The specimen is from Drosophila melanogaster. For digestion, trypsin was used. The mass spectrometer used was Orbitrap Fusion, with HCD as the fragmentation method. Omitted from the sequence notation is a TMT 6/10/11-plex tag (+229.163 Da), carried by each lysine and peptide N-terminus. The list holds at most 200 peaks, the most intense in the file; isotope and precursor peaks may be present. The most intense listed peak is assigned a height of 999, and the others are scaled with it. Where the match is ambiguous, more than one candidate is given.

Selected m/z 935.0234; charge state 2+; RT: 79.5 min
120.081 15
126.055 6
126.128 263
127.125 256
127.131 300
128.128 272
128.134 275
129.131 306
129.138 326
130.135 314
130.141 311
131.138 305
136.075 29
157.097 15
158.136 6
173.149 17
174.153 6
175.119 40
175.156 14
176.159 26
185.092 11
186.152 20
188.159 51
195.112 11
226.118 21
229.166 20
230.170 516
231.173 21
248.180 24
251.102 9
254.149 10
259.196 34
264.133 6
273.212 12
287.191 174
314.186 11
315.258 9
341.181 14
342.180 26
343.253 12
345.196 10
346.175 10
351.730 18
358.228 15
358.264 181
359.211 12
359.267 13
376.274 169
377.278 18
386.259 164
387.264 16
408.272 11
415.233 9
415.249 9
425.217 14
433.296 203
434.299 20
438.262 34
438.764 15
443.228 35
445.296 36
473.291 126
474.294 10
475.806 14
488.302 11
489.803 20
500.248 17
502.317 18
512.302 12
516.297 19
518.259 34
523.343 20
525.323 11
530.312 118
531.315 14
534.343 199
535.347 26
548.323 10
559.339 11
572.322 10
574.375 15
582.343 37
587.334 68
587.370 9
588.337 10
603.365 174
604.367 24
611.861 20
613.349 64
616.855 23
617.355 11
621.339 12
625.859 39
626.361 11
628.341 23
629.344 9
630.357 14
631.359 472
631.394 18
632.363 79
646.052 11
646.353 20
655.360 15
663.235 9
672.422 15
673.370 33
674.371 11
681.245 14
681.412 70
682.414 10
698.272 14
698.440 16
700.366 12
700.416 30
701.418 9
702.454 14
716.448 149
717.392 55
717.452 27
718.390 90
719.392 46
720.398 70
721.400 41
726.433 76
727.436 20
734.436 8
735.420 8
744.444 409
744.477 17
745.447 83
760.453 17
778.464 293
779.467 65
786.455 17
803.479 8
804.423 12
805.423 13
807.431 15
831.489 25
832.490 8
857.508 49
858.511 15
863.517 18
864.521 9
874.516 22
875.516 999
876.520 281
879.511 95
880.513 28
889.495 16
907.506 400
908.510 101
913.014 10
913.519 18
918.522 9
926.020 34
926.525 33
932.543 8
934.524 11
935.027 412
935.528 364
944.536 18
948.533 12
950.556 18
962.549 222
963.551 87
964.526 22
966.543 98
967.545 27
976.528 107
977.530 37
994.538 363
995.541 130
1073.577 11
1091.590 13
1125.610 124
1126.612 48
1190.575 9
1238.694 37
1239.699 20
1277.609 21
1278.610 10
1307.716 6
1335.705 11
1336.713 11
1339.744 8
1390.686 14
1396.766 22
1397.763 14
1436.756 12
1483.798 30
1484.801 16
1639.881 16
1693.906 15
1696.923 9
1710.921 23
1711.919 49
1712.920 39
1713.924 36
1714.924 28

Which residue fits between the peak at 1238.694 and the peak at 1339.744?
The peaks are 101.050 apart, matching threonine (T) with residue mass 101.048.

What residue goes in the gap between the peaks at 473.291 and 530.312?
The gap is 57.021, which matches glycine (G), residue mass 57.021.

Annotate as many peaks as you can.
mz,ion
376.274,y1
433.296,y2
534.343,y3
681.412,y4
778.464,y5
875.516,y6
962.549,y7
1125.610,y8
1238.694,y9
1339.744,y10
1396.766,y11
1483.798,y12
287.191,b1
386.259,b2
473.291,b3
530.312,b4
631.359,b5
744.444,b6
907.506,b7
994.538,b8
1091.590,b9
1335.705,b11
1436.756,b12
760.453,y5-H2O
857.508,y6-H2O
944.536,y7-H2O
512.302,b4-H2O
613.349,b5-H2O
726.433,b6-H2O
889.495,b7-H2O
976.528,b8-H2O
1073.577,b9-H2O
259.196,a1
358.264,a2
445.296,a3
502.317,a4
603.365,a5
716.448,a6
879.511,a7
966.543,a8
1307.716,a11
926.020,precursor-H2O(2+)
935.027,precursor(2+)
157.097,internal SP-CO
185.092,internal SP
195.112,internal PP
251.102,internal YS
342.180,internal PPF
346.175,internal PFT
443.228,internal PPFT
500.248,internal PPFTG
120.081,imm. F
136.075,imm. Y
230.170,cleaved tag
126.128,reporter ion
127.125,reporter ion
127.131,reporter ion
128.128,reporter ion
128.134,reporter ion
129.131,reporter ion
129.138,reporter ion
130.135,reporter ion
130.141,reporter ion
131.138,reporter ion
231.173,cleaved tag 13C
359.267,a2 13C
377.278,y1 13C
387.264,b2 13C
434.299,y2 13C
474.294,b3 13C
531.315,b4 13C
535.347,y3 13C
604.367,a5 13C
632.363,b5 13C
682.414,y4 13C
717.452,a6 13C
727.436,b6-H2O 13C
745.447,b6 13C
779.467,y5 13C
858.511,y6-H2O 13C
876.520,y6 13C
880.513,a7 13C
908.510,b7 13C
926.525,precursor-H2O(2+) 13C
935.528,precursor(2+) 13C
963.551,y7 13C
967.545,a8 13C
977.530,b8-H2O 13C
995.541,b8 13C
1126.612,y8 13C
1239.699,y9 13C
1336.713,b11 13C
1397.763,y11 13C
1484.801,y12 13C

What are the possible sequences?
GVSGTIYSPPFTGK - 99%